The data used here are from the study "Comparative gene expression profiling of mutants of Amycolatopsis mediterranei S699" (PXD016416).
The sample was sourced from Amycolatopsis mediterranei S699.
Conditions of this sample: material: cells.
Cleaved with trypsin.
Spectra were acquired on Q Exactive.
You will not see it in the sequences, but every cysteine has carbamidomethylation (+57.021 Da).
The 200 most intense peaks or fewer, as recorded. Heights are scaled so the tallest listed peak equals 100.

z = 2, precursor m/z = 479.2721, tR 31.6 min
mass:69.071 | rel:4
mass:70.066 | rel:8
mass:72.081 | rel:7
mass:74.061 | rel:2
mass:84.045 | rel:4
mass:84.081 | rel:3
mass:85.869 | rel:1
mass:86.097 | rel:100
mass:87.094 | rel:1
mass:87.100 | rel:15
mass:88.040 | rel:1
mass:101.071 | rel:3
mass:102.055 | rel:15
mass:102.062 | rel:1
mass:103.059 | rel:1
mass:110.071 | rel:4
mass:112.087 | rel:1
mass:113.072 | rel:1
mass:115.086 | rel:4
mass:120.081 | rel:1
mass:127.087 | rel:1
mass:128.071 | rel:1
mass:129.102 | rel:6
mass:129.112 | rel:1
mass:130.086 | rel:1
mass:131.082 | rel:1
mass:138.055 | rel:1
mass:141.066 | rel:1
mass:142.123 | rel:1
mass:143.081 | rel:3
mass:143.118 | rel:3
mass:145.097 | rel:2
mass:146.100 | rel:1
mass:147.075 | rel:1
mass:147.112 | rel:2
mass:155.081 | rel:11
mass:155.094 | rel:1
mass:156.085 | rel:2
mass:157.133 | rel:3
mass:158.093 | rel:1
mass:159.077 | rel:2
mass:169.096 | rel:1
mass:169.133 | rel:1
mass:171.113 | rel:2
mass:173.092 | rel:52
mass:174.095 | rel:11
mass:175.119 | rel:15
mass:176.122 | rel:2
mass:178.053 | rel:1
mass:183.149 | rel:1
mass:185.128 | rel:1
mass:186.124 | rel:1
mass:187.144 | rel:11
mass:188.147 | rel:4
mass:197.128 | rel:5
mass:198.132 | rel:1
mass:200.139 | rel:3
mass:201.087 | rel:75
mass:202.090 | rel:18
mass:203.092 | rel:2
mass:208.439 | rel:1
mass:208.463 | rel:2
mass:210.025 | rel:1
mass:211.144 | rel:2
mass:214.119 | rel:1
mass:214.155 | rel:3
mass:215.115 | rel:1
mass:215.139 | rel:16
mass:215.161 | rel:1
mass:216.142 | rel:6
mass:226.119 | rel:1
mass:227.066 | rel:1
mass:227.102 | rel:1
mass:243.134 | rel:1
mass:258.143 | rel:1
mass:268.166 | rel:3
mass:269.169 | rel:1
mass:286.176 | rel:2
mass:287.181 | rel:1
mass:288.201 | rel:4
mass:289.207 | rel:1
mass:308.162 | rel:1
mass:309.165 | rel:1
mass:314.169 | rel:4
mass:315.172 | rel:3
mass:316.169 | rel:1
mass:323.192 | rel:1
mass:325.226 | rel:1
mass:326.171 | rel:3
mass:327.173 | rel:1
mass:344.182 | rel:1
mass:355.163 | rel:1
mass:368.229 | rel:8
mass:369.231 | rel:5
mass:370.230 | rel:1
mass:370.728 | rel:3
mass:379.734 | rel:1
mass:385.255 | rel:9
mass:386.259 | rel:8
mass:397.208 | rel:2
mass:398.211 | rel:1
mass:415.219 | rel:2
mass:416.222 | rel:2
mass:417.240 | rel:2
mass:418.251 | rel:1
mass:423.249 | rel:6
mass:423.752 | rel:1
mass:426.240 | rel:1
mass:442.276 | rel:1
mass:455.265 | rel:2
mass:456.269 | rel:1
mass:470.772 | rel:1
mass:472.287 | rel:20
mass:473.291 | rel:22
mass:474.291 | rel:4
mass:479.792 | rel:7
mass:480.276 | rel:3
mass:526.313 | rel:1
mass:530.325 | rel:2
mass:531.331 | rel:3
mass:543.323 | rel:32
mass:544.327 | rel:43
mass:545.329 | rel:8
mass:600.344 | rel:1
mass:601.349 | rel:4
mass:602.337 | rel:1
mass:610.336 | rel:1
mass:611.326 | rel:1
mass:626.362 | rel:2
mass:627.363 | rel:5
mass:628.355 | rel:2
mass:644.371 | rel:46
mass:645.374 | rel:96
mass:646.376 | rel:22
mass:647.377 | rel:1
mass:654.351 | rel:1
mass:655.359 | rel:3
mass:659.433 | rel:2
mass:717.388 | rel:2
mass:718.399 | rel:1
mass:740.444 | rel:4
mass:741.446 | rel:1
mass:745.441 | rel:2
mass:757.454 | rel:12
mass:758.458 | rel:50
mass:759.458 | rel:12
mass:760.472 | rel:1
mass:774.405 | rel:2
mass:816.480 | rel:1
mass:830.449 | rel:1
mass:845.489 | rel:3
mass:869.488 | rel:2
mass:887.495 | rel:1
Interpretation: AEITASPLR
ID confidence: secure
Mods: none
Elemental formula: C41H72N12O14
Calculated mass: 956.5291 Da
Precursor mass error: +0.6 ppm
Protein: Lipase (RAM_01600, A0A9R0NQM0)
Precursor neutral mass: 956.530 Da
Order taken from the database: A1-E2
Assignments: immonium L/I 86.097; b2 201.087; a2 173.092; y6 644.371; y5 543.323; y4 472.287; b2 isotope 202.090; int IT 215.139; immonium L/I isotope 87.100; immonium E 102.055; y1 175.119; y7 757.454; a2 isotope 174.095; int IT-CO 187.144; y3 385.255; y3-NH3 368.229; immonium P 70.066; int IT-H2O 197.128; b3 314.169; immonium E-H2O 84.045; y2 288.201; int EIT-H2O 326.171; immonium T 74.061; b2 2nd isotope 203.092; y6-H2O 626.362; b4 415.219; int AS 159.077; b4-H2O 397.208; y1 isotope 176.122; y4-NH3 455.265; int PL 211.144; a3 286.176; y1-NH3 158.093; int EIT-H2O isotope 327.173; int PL-CO 183.149; b4-H2O isotope 398.211; int IT-H2O isotope 198.132; immonium R-NH3 112.087; y4-NH3 isotope 456.269; int AS-CO 131.082; y2 isotope 289.207; int EI 243.134; int AS-H2O 141.066; immonium E isotope 103.059; immonium R 129.112; int EIT 344.182